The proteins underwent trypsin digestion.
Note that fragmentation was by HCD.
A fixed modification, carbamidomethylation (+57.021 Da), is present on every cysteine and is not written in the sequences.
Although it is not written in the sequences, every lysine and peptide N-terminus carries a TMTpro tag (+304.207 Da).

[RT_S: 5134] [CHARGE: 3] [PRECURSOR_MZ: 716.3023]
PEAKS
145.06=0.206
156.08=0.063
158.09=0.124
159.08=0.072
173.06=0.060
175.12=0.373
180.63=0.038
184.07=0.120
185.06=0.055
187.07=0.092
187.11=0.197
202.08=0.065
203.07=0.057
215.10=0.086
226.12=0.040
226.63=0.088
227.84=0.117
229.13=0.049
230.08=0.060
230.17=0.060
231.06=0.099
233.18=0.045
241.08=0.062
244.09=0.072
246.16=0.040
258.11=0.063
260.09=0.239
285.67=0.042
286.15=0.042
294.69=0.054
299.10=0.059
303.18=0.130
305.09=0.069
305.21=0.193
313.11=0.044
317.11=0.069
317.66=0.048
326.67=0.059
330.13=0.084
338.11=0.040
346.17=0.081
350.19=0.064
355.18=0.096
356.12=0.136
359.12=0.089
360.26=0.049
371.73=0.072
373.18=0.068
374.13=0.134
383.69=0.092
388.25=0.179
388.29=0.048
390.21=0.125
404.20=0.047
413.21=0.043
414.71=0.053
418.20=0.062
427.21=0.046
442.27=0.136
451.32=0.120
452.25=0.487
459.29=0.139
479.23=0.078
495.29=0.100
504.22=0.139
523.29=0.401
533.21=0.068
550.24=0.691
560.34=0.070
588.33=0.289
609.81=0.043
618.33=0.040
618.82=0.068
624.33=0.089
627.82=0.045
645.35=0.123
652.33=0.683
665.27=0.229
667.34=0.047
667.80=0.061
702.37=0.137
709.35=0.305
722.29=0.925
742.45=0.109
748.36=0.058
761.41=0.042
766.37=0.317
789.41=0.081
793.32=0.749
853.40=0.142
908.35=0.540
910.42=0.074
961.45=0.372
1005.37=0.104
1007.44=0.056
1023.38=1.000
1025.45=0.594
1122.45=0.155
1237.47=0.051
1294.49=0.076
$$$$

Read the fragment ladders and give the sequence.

Converting the precursor at m/z 716.3023 (3+) to neutral mass gives 2145.885 Da.

y series, reading in from the C-terminus, initial value water plus a proton (19.018):
y1 175.12: +156.10 = R
y2 246.16: +71.04 = A
y3 303.18: +57.02 = G
y4 390.21: +87.03 = S
y5 550.24: +160.03 = C(+57.02)
y6 665.27: +115.03 = D
y7 722.29: +57.02 = G
y8 793.32: +71.03 = A
y9 908.35: +115.03 = D
y10 1023.38: +115.03 = D
y11 1122.45: +99.07 = V
y12 1237.47: +115.02 = D
y13 1294.49: +57.02 = G
What is left from the last y ion to MH+: 852.40 = a gap of unknown composition

b series, read from the N-terminus, starting from a proton (1.007):
b1 452.25: +451.24 = M(+15.99) with the terminal +304.21
b2 523.29: +71.04 = A
b3 652.33: +129.04 = E
b4 709.35: +57.02 = G
b5 766.37: +57.02 = G
b6 853.40: +87.03 = S
b7 910.42: +57.02 = G
b8 1025.45: +115.03 = D

The matched sequence, M[Oxidation]AEGGSGDVDDAGDCSGAR, has a theoretical mass of 2145.886 Da.

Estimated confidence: 99%
Peak identities:
  175.12 y1
  246.16 y2
  303.18 y3
  390.21 y4
  550.24 y5
  665.27 y6
  722.29 y7
  793.32 y8
  908.35 y9
  1023.38 y10
  1122.45 y11
  1237.47 y12
  1294.49 y13
  452.25 b1
  523.29 b2
  652.33 b3
  709.35 b4
  766.37 b5
  853.40 b6
  910.42 b7
  1025.45 b8
  158.09 y1-NH3
  229.13 y2-NH3
  286.15 y3-NH3
  373.18 y4-NH3
  533.21 y5-NH3
  1005.37 y10-H2O
  459.29 b2-CH4SO
  588.33 b3-CH4SO
  645.35 b4-CH4SO
  702.37 b5-CH4SO
  748.36 b5-H2O
  789.41 b6-CH4SO
  961.45 b8-CH4SO
  1007.44 b8-H2O
  495.29 a2
  624.33 a3
  145.06 internal GS
  159.08 internal EG-CO
  173.06 internal GD
  184.07 internal GGS-H2O
  187.07 internal EG
  187.11 internal DV-CO
  202.08 internal GGS
  203.07 internal DD-CO
  215.10 internal DV
  231.06 internal DD
  244.09 internal EGG
  258.11 internal AEG
  260.09 internal SGD
  305.09 internal CSG
  317.11 internal GSGD
  330.13 internal DVD
  359.12 internal DDAG
  305.21 cleaved tag